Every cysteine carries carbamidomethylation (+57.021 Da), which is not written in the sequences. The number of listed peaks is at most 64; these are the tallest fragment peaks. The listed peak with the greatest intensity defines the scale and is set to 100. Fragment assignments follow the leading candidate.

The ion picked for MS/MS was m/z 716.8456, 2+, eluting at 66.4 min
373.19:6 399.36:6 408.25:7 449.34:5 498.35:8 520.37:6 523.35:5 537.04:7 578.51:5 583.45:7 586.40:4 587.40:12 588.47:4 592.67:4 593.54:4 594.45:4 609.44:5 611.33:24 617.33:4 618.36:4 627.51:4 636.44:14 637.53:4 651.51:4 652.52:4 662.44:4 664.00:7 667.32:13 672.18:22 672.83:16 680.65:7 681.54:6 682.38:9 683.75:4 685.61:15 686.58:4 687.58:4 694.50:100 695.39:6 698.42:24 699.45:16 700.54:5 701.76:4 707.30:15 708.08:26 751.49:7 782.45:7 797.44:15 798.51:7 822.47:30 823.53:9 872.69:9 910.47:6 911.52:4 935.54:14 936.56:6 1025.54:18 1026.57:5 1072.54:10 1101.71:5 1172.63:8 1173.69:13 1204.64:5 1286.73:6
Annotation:
408.25 y3 +FNK
523.35 y4 +D
636.44 y5 +L
751.49 y6 +D
822.47 y7 +A
935.54 y8 +I
1072.54 y9 +H
1173.69 y10 +T
587.40 y10²⁺
667.32 y11²⁺ +C
498.35 b4
611.33 b5 +I
682.38 b6 +A
797.44 b7 +D
910.47 b8 +L
1025.54 b9 +D
1172.63 b10 +F
1286.73 b11 +N
583.45 a5
708.08 p-H2O²⁺
637.53 y5 13C
798.51 b7 13C
823.53 y7 13C
911.52 b8 13C
936.56 y8 13C
1026.57 b9 13C
Suggested sequence: VCTHIADLDFNK (99%)
Mods: only the fixed ones; Molecular formula: C62H97N17O20S; Precursor error: -3.5 ppm; Matched intensity: 44%; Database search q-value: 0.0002; Source protein: Uncharacterized ABC transporter ATP-binding protein YkpA (ykpA, O31716); Residues: 218-229; Measured neutral mass: 1431.677 Da; Residues whose order the peaks leave open: none

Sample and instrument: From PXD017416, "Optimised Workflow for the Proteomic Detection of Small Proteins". Species of origin: Bacillus subtilis subsp. subtilis str. 168. Conditions of this sample: strain: 168 trp+; material: cells; extract: trypsin digest; method: LTQ Orbitrap Elite, CID. Digestion of the proteins employed trypsin. The peptide ions were fragmented by CID. Fragments were measured at unit resolution, so match them within 0.5 m/z.